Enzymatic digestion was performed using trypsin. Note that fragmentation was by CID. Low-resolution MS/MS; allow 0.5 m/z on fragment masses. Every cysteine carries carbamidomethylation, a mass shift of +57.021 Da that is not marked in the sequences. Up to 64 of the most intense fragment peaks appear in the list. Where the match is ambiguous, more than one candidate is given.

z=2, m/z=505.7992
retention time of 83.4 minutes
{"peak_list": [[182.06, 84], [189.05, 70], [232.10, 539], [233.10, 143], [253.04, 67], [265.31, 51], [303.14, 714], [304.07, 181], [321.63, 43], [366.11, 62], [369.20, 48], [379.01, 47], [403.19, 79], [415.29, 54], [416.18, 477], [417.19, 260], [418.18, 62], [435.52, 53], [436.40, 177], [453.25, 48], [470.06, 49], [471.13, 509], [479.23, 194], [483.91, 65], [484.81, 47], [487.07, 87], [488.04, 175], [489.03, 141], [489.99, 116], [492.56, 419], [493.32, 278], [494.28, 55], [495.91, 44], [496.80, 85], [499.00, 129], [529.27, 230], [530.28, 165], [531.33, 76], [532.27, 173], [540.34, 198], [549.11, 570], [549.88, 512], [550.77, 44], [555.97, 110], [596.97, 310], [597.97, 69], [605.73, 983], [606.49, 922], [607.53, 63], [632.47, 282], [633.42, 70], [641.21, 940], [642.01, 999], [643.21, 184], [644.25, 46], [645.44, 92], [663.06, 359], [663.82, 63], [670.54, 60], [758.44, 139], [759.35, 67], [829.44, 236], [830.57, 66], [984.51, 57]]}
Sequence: LIAAYLLAY - more likely than not, 75%; else something unlisted - less likely, 25%
Precursor neutral mass: 1009.584 Da
Ions assigned: 182.06 [y1], 253.04 [y2], 366.11 [y3], 369.20 [b4], 479.23 [y4], 496.80 [precursor-H2O 2+], 532.27 [b5], 642.01 [y5], 643.21 [y5 13C], 645.44 [b6], 758.44 [b7], 759.35 [b7 13C], 829.44 [b8], 830.57 [b8 13C]